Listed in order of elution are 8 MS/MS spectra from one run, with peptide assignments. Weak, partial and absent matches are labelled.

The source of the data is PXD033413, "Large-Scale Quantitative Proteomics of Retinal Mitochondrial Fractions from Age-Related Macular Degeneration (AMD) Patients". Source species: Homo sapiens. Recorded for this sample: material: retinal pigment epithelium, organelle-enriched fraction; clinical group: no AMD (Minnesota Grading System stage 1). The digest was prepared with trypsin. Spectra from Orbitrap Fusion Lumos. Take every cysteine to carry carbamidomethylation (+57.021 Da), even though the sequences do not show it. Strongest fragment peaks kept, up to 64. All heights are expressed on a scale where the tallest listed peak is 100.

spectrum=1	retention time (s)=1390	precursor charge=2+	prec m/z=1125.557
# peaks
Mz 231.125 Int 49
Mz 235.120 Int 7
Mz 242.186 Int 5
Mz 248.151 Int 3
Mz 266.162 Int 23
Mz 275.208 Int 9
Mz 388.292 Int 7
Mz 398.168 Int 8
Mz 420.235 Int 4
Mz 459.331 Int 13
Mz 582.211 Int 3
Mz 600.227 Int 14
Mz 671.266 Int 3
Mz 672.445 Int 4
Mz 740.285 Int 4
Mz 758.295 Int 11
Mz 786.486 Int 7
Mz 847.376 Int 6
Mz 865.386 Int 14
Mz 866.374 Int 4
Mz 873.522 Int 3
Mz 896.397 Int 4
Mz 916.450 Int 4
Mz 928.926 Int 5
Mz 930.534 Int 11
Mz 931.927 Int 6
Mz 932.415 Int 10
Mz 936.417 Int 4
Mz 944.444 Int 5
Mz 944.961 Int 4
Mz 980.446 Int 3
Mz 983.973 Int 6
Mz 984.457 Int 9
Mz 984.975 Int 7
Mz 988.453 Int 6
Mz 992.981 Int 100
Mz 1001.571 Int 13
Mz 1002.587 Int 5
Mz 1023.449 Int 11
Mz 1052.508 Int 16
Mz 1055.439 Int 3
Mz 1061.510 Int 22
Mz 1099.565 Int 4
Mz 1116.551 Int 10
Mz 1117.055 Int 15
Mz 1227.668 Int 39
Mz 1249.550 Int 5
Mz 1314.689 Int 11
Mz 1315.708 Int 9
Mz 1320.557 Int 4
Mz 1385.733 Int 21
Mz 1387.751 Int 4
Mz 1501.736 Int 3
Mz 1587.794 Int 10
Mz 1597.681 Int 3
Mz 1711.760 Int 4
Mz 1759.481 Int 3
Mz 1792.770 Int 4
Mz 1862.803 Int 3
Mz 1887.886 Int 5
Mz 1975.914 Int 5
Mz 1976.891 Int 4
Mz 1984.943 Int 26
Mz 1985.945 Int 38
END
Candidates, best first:
1. KHPGGGESDASPEAGSGGGGVALKK (confident, 99%)
Intensity explained: 75%
Stretches of unproven order: G5-E7, S8-D9, P12-E13, G19-V21
Assignments: y(2)+ = 275.208 | y(3)+ = 388.292 | y(4)+ = 459.331 | y(7)+ = 672.445 | y(9)+ = 786.486 | y(10)+ = 873.522 | y(11)+ = 930.534 | y(12)+ = 1001.571 | y(14)+ = 1227.668 | y(15)+ = 1314.689 | y(16)+ = 1385.733 | y(18)+ = 1587.794 | y(22)+ = 1887.886 | y(22)++ = 944.444 | y(23)+ = 1984.943 | y(23)++ = 992.981 | y(24)++ = 1061.510 | b(2)+ = 266.162 | b(4)+ = 420.235 | b(9)+ = 865.386 | b(10)+ = 936.417 | b(11)+ = 1023.449 | b(13)+ = 1249.550 | b(14)+ = 1320.557 | b(21)++ = 896.397 | b(22)+ = 1862.803 | b(22)++ = 931.927 | b(23)+ = 1975.914 | b(23)++ = 988.453 | b(24)++ = 1052.508 | y(23)-H2O++ = 983.973 | y(23)-NH3++ = 984.457 | b(2)-H2O+ = 248.151 | b(9)-H2O+ = 847.376 | precursor-H2O++ = 1116.551 | precursor-NH3++ = 1117.055 | internal-HP = 235.120 | internal-LK = 242.186 | internal-PGGGE = 398.168 | y(23)+ isotope = 1985.945

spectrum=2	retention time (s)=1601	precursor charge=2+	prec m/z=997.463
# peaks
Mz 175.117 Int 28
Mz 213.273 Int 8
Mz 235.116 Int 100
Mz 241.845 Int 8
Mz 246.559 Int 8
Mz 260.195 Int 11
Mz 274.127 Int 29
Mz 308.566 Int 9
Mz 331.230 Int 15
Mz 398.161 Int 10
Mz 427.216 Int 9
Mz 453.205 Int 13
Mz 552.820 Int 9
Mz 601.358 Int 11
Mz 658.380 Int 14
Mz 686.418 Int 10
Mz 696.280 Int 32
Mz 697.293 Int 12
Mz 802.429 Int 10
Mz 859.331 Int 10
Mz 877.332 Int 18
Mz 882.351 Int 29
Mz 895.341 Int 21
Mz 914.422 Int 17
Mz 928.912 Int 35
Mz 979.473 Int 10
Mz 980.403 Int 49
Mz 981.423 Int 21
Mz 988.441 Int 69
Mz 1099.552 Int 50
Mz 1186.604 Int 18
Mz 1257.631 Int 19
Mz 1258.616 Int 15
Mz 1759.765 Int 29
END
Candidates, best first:
1. HPGGGESDASPEAGSGGGGVALK (fairly confident, 90%)
Intensity explained: 61%
Stretches of unproven order: G3-D8, P11-A13, G14-S15, G17-V20, L22-K23
Assignments: y(2)+ = 260.195 | y(3)+ = 331.230 | y(7)+ = 601.358 | y(8)+ = 658.380 | y(10)+ = 802.429 | y(13)+ = 1099.552 | y(14)+ = 1186.604 | y(15)+ = 1257.631 | y(21)+ = 1759.765 | y(22)++ = 928.912 | b(2)+ = 235.116 | b(10)+ = 895.341 | b(3)-H2O+ = 274.127 | b(10)-H2O+ = 877.332 | precursor-H2O++ = 988.441 | internal-PGGGE = 398.161

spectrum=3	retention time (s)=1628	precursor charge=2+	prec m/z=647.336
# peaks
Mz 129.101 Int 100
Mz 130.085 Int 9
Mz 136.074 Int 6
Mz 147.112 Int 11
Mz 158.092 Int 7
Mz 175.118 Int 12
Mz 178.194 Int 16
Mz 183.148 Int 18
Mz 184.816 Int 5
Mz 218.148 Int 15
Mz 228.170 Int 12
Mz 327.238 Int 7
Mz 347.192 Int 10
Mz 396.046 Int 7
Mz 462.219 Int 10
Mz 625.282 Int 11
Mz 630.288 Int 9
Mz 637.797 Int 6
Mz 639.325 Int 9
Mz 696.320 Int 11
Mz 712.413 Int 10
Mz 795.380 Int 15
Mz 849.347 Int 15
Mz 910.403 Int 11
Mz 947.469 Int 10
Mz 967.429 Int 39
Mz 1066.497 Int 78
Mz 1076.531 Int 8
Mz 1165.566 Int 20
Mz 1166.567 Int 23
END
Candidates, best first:
1. KVVGDVAYDEAK (confident, 99%)
Intensity explained: 78%
Stretches of unproven order: none
Assignments: y(1)+ = 147.112 | y(2)+ = 218.148 | y(3)+ = 347.192 | y(4)+ = 462.219 | y(5)+ = 625.282 | y(6)+ = 696.320 | y(7)+ = 795.380 | y(8)+ = 910.403 | y(9)+ = 967.429 | y(10)+ = 1066.497 | y(11)+ = 1165.566 | b(2)+ = 228.170 | b(3)+ = 327.238 | b(9)+ = 947.469 | b(10)+ = 1076.531 | y(1)-H2O+ = 129.101 | y(1)-NH3+ = 130.085 | imm Y = 136.074 | y(11)+ isotope = 1166.567

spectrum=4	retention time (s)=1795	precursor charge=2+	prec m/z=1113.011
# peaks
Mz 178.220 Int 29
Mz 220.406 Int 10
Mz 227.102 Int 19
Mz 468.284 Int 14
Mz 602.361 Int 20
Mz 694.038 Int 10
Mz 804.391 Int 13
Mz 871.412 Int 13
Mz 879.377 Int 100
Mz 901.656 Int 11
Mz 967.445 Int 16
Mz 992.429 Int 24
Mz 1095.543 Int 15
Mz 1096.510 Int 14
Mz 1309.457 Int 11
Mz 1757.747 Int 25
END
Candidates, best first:
1. KLPEPPDNEDEDEDVKAER (tentative, 60%)
Assignments: y(5)+ = 602.361 | y(15)+ = 1757.747 | y(15)++ = 879.377 | y(17)++ = 992.429 | b(4)+ = 468.284 | internal-PE = 227.102

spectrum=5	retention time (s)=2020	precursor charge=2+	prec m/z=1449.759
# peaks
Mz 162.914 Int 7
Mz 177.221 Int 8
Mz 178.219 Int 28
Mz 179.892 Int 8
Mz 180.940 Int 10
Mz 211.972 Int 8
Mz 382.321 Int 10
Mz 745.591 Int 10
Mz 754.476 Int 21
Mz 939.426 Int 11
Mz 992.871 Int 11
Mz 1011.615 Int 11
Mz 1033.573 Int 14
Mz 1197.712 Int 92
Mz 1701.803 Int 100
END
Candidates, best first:
1. LTSPAASEKPDLAGYEAQGARPKRTQR (tentative, 60%)
Assignments: y(10)+ = 1197.712 | b(17)+ = 1701.803

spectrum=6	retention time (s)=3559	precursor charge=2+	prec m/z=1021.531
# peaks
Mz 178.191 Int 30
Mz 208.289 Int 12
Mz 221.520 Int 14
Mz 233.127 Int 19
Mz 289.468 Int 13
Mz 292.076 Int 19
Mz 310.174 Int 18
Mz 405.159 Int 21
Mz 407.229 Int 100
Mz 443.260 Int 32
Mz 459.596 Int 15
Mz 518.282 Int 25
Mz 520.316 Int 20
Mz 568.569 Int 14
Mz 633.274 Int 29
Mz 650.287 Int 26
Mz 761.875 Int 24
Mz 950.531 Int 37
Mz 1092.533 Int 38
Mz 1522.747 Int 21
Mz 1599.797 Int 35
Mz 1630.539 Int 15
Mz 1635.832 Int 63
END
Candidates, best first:
1. KKGEPGPPDADGPLYLPYK (fairly confident, 90%)
Intensity explained: 61%
Stretches of unproven order: K1-E4, P5-D11, G12-Y15, Y18-K19
Assignments: y(2)+ = 310.174 | y(3)+ = 407.229 | y(4)+ = 520.316 | y(8)+ = 950.531 | y(15)+ = 1599.797 | b(4)+ = 443.260 | b(11)+ = 1092.533 | b(15)+ = 1522.747 | b(15)++ = 761.875 | b(16)+ = 1635.832

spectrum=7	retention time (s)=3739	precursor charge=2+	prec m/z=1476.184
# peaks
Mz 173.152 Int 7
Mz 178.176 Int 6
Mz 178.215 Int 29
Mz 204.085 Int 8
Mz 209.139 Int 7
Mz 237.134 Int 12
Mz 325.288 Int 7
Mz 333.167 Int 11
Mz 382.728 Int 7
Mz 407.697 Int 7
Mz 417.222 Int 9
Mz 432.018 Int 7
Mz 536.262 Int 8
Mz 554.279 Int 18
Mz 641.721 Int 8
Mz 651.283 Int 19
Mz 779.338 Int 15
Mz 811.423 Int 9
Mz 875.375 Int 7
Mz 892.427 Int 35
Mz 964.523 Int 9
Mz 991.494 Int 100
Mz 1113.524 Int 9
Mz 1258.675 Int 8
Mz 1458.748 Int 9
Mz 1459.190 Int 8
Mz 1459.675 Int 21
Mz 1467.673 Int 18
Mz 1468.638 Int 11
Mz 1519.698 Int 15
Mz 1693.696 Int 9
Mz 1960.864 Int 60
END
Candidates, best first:
1. HVNGQDQIVPGLYACGEAACASVHGANR (fairly confident, 90%)
Intensity explained: 67%
Stretches of unproven order: H1-V2, N3-Q5, P10-L12, Y13-E17, A18-C20, A21-V23, G25-R28
Assignments: y(4)+ = 417.222 | y(5)+ = 554.279 | y(8)+ = 811.423 | y(11)+ = 1113.524 | y(16)+ = 1693.696 | y(19)+ = 1960.864 | b(2)+ = 237.134 | b(5)+ = 536.262 | b(6)+ = 651.283 | b(7)+ = 779.338 | b(8)+ = 892.427 | b(9)+ = 991.494 | b(12)+ = 1258.675 | b(3)-H2O+ = 333.167 | a(2)+ = 209.139 | precursor-NH3++ = 1467.673

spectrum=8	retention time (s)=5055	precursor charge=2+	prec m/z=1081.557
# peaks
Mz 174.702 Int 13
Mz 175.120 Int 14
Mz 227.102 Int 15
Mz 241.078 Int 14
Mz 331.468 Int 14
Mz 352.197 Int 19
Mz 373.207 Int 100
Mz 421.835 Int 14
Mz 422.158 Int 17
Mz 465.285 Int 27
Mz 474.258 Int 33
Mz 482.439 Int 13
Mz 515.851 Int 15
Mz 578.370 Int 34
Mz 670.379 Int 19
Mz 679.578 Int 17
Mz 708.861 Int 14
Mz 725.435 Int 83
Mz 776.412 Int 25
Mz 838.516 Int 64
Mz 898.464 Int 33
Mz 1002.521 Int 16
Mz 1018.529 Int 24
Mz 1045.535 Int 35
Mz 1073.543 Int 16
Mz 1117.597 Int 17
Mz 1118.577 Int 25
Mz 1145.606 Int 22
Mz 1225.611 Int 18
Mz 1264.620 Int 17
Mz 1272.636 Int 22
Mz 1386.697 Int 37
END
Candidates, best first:
1. KLYEEINQVFGNGPVTPEK (fairly confident, 90%)
Intensity explained: 45%
Stretches of unproven order: K1-I6, G11-G13, P14-V15, P17-K19
Assignments: y(3)+ = 373.207 | y(4)+ = 474.258 | y(6)+ = 670.379 | y(9)+ = 898.464 | y(10)+ = 1045.535 | y(12)+ = 1272.636 | y(13)+ = 1386.697 | b(6)+ = 776.412 | b(8)+ = 1018.529 | b(9)+ = 1117.597 | internal-PE = 227.102 | internal-YEE = 422.158